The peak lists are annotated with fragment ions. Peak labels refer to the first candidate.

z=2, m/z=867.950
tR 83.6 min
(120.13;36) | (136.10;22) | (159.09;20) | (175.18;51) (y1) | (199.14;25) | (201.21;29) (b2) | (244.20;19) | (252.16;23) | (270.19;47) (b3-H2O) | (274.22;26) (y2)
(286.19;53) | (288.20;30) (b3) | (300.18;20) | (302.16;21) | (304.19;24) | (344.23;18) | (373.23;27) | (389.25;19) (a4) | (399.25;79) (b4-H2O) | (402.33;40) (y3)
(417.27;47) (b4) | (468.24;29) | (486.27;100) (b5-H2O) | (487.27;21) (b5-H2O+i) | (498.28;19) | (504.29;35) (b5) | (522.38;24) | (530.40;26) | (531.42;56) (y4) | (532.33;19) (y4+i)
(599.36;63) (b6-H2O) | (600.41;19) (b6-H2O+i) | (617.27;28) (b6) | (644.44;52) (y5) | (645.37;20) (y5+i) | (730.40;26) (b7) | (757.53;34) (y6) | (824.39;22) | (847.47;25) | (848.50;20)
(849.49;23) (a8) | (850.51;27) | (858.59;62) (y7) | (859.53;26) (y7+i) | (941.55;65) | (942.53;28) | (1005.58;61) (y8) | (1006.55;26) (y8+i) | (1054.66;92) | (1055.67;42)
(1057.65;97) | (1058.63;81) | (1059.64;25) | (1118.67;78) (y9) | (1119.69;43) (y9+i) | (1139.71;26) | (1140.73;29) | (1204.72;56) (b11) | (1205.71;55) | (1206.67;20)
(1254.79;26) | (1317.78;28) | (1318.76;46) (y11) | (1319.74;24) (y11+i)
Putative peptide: [Acetyl]-ASSESIIM[Oxidation]TLLEQVR
Match confidence: 99%
Not ruled out: nothing close
Molecular formula: C73H127N19O27S | Monoisotopic mass: 1733.8870 Da | Cleavages seen: 13 of 14 | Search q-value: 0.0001 | From protein: Uncharacterized protein (A0A913WUQ5) | Residues: 2-16 | Species: Exaiptasia diaphana | Measured neutral mass: 1733.885 Da | Stretches of unproven order: A1-S2

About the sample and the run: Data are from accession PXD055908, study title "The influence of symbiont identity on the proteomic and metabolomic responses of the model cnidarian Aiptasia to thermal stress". Sample species: Exaiptasia diaphana. The proteins underwent trypsin digestion. Instrument: Orbitrap Fusion Lumos (fragmentation by HCD). Expect fragment mass errors of up to 0.5 m/z.